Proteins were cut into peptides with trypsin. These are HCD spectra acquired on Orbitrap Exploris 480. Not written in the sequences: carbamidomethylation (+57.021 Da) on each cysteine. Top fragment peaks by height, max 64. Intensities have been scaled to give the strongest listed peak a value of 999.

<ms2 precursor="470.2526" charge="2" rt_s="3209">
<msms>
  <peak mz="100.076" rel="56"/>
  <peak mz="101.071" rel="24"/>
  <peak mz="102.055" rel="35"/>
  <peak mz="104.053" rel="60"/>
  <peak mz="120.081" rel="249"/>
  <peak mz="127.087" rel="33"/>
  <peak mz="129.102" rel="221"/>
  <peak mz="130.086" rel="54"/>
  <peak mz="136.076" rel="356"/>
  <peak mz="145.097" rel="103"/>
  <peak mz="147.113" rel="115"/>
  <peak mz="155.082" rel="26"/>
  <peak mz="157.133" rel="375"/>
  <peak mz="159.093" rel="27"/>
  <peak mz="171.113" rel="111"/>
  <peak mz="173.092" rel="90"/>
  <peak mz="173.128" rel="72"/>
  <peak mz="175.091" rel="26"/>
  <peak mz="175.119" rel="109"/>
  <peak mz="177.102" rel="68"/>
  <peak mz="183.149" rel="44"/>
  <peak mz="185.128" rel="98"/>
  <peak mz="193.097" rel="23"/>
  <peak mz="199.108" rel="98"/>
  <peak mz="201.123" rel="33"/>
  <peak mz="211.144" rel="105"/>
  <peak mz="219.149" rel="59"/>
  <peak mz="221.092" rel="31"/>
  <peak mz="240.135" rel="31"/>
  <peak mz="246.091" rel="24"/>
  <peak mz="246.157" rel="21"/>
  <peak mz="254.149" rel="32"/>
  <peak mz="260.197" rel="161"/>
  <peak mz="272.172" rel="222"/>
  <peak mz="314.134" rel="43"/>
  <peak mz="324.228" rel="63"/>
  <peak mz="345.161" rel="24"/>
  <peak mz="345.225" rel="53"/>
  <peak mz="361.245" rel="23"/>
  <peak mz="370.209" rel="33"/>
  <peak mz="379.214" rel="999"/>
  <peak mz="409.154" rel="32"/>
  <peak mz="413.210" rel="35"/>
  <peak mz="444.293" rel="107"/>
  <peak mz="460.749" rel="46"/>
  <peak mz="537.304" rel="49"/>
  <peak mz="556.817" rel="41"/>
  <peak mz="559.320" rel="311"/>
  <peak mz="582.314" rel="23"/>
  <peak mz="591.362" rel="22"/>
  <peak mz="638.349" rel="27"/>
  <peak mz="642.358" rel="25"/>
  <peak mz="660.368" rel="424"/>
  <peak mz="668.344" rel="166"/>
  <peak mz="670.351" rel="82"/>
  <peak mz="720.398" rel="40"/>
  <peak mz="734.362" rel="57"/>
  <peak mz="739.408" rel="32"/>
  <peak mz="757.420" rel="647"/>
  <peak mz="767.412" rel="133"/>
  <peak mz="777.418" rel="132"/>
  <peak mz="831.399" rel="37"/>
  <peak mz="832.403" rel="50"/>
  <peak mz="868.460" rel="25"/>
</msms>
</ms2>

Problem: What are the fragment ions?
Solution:
| m/z | ion |
|---|---|
| 147.113 | y1 +K |
| 260.197 | y2 +I |
| 537.304 | y4 +NY |
| 668.344 | y5 +M |
| 767.412 | y6 +V |
| 868.460 | y7 +T |
| 173.092 | b2 +AT |
| 129.102 | y1-H2O |
| 130.086 | y1-NH3 |
| 155.082 | b2-H2O |
| 254.149 | b3-H2O |
| 145.097 | a2 |
| 104.053 | imm M |
| 136.076 | imm Y |

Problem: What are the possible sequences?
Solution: ATVMNYIK, almost certain, 99%

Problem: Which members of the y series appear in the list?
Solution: y1, y2, y4, y5, y6 and y7.

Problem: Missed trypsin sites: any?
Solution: No missed sites.

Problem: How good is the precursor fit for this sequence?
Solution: Expected m/z 470.2520; deviation +1.2 ppm.